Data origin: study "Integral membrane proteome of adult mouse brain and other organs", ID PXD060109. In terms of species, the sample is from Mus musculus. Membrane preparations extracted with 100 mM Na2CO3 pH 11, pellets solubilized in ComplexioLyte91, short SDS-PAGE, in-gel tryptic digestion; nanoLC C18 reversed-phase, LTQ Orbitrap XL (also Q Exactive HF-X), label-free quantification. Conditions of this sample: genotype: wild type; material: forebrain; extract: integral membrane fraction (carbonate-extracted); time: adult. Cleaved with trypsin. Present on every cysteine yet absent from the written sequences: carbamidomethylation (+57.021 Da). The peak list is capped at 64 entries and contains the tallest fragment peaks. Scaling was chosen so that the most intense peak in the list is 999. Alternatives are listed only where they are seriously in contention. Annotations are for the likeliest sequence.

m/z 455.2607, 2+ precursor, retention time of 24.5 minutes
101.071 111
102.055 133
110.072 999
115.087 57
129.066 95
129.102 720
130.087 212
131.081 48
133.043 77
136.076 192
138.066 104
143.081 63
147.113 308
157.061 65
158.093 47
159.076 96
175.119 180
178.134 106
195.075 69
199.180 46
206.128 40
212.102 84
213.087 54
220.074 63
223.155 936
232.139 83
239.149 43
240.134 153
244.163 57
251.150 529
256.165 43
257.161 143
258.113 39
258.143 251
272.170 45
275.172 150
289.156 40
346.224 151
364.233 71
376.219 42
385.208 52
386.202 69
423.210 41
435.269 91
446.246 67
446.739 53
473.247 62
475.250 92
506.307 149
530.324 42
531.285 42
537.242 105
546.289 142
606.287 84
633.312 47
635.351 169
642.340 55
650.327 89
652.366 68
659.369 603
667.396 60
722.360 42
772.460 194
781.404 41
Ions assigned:
y1 +K: 147.113
y2 +Q: 275.172
y4 +AE: 475.250
y5 +A: 546.289
y6 +L: 659.369
y7 +I: 772.460
b2 +HI: 251.150
b3 +L: 364.233
b4 +A: 435.269
b5 +A: 506.307
b6 +E: 635.351
y1-H2O: 129.102
y1-NH3: 130.087
y2-H2O: 257.161
y2-NH3: 258.143
y3-H2O: 386.202
y6-NH3: 642.340
b3-H2O: 346.224
a2: 223.155
int(AA-CO): 115.087
int(AA): 143.081
int(LAA): 256.165
int(LAAE): 385.208
imm. Q: 101.071
imm. E: 102.055
imm. H: 110.072
Candidate: HILAAEQK (secure, 99%)
Modifications: none | Backbone bonds with an ion: 7 of 7 | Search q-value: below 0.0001 | Organism: Mus musculus | Observed mass: 908.507 Da | Order taken from the database: none